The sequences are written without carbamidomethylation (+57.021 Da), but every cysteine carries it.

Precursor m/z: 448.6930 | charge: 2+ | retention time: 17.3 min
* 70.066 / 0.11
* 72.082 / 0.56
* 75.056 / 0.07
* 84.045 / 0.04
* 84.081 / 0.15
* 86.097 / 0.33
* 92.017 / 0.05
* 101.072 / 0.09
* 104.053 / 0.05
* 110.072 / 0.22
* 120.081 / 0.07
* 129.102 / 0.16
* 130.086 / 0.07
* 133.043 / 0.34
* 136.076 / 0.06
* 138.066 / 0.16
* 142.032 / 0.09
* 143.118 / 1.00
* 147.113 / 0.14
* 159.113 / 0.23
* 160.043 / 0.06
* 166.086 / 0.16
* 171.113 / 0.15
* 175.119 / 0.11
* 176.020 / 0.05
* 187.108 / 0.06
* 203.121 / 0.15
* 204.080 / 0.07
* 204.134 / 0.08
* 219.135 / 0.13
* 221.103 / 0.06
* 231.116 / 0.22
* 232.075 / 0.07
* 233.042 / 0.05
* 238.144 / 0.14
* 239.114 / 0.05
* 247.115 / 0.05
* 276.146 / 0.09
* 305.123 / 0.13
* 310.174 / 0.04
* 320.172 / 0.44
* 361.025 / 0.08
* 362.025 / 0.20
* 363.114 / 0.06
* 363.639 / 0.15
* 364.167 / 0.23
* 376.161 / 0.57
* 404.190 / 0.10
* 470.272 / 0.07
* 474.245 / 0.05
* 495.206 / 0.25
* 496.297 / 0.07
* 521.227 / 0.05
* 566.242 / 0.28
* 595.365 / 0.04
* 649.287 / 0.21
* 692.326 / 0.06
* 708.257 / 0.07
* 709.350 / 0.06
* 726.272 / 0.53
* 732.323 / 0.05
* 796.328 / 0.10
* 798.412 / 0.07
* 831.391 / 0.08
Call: GICAMCGK
Est. probability: 0.99
Alternatives: n/a
PTMs: only the fixed ones
Elemental formula: C34H61N11O11S3
Theoretical neutral mass: 895.3714 Da
Mass error: +0.0 ppm
Bonds covered: 6 of 7
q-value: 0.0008
Residues the ladder does not order: G1-I2
Identified fragments: 147.113 is y1, 204.134 is y2, 364.167 is y3, 495.206 is y4, 566.242 is y5, 726.272 is y6, 363.639 is y6^2, 171.113 is b2, 129.102 is y1-H2O, 130.086 is y1-NH3, 187.108 is y2-NH3, 143.118 is a2, 363.114 is int(CAM), 84.081 is immonium K-NH3, 86.097 is immonium L/I, 104.053 is immonium M, 133.043 is immonium C(cam)

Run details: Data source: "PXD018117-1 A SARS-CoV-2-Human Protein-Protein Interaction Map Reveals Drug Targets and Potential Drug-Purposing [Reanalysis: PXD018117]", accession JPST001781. The digesting enzyme was trypsin. Acquisition instrument: Q Exactive Plus.